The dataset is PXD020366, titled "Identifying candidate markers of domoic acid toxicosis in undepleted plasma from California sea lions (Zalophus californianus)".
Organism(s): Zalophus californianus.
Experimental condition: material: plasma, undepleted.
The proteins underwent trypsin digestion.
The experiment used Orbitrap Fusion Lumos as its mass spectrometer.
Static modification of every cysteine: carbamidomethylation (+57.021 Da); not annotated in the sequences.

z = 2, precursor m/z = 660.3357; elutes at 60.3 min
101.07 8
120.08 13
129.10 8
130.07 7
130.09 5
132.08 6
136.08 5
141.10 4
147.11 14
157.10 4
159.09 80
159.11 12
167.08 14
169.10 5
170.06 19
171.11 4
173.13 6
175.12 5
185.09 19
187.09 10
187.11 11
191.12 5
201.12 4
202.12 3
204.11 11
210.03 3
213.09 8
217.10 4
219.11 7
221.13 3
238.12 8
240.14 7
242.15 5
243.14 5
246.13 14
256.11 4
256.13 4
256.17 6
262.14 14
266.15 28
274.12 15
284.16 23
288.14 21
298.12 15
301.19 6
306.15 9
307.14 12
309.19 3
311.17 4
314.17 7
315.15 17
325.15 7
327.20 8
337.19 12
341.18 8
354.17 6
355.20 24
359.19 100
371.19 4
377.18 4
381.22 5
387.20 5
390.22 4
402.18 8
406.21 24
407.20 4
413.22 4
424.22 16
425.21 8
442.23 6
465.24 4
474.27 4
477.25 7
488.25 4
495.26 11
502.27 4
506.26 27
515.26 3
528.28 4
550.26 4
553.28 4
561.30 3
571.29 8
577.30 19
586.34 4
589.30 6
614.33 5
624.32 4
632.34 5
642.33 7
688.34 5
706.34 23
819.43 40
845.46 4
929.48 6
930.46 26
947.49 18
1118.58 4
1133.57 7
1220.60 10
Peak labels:
* 147.11 = y1 +K
* 262.14 = y2 +D
* 359.19 = y3 +P
* 506.26 = y4 +F
* 577.30 = y5 +A
* 706.34 = y6 +E
* 819.43 = y7 +L
* 947.49 = y8 +Q
* 1133.57 = y9 +W
* 1220.60 = y10 +S
* 187.11 = b2 +VS
* 614.33 = b5 +WQL
* 129.10 = y1-H2O
* 130.09 = y1-NH3
* 341.18 = y3-H2O
* 488.25 = y4-H2O
* 688.34 = y6-H2O
* 929.48 = y8-H2O
* 930.46 = y8-NH3
* 465.24 = y8-H2O++
* 169.10 = b2-H2O
* 159.11 = a2
* 586.34 = a5
* 185.09 = int. PD-CO
* 191.12 = int. AF-CO
* 213.09 = int. PD
* 219.11 = int. AF
* 242.15 = int. QL
* 243.14 = int. LE
* 246.13 = int. SW-CO
* 256.11 = int. SW-H2O
* 274.12 = int. SW
* 314.17 = int. LEA
* 315.15 = int. WQ
* 371.19 = int. QLE
* 402.18 = int. SWQ
* 442.23 = int. QLEA
* 515.26 = int. SWQL
* 101.07 = immonium Q
* 120.08 = immonium F
* 159.09 = immonium W
ID: VSWQLEAFPDK
Probability correct: 99%
Molecular formula: C62H90N14O18; Monoisotopic mass: 1318.6558 Da; Error: +0.8 ppm; Bonds covered: 10 of 10; Neutral mass: 1318.657 Da